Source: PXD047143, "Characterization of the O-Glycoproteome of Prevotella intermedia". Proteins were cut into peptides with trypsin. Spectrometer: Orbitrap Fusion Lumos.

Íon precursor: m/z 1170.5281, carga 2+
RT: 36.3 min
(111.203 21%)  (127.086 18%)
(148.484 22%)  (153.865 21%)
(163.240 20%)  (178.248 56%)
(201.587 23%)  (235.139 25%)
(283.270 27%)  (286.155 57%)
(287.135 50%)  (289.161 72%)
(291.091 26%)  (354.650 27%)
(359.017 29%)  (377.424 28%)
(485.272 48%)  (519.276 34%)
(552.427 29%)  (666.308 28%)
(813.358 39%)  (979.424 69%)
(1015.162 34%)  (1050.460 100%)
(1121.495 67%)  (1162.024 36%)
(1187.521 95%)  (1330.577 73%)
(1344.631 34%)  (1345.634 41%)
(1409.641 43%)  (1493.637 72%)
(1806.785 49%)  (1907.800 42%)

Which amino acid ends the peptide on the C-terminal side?
Arginine, symbol R.

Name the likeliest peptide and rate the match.
VWFTGQQYE[Methyl]HATTMNQDNR - 90%

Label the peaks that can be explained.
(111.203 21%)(?)  (127.086 18%)(?)
(148.484 22%)(?)  (153.865 21%)(?)
(163.240 20%)(?)  (178.248 56%)(?)
(201.587 23%)(?)  (235.139 25%)(?)
(283.270 27%)(?)  (286.155 57%)(b2)
(287.135 50%)(int(TGQ))  (289.161 72%)(y2)
(291.091 26%)(?)  (354.650 27%)(?)
(359.017 29%)(?)  (377.424 28%)(?)
(485.272 48%)(?)  (519.276 34%)(?)
(552.427 29%)(?)  (666.308 28%)(?)
(813.358 39%)(?)  (979.424 69%)(y8)
(1015.162 34%)(?)  (1050.460 100%)(y9)
(1121.495 67%)(?)  (1162.024 36%)(?)
(1187.521 95%)(y10)  (1330.577 73%)(y11)
(1344.631 34%)(?)  (1345.634 41%)(?)
(1409.641 43%)(?)  (1493.637 72%)(y12)
(1806.785 49%)(y15)  (1907.800 42%)(?)

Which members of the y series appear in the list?
y2, y8, y9, y10, y11, y12 and y15.

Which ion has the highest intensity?
m/z 1050.460 = y9; the last 9 residues (ATTMNQDNR), charge 1+.

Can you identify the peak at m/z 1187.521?
You are looking at y10 at m/z 1187.521, which corresponds to the last 10 residues (HATTMNQDNR), charge 1+.